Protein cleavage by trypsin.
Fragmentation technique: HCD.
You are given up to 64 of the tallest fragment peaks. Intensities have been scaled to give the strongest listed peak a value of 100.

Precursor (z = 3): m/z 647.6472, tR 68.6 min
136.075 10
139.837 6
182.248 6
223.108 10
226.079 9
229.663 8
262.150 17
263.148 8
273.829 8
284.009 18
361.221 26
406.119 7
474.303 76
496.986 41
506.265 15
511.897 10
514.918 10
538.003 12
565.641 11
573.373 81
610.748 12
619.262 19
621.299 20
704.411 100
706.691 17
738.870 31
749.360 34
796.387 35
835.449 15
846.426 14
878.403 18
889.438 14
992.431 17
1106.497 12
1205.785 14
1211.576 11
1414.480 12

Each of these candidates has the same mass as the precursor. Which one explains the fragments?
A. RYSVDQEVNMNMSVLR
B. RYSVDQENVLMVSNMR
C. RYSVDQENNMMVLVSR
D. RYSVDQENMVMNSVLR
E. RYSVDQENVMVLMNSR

C: RYSVDQENNMMVLVSR.

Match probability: 0.99
Interpreted peaks: immonium Y 136.075 | y2 262.150 | y3 361.221 | y4 474.303 | b4 506.265 | y5 573.373 | b10-NH3^2 610.748 | b10^2 619.262 | b5 621.299 | y6 704.411 | b6 749.360 | y7 835.449 | b7 878.403 | b8 992.431 | b9 1106.497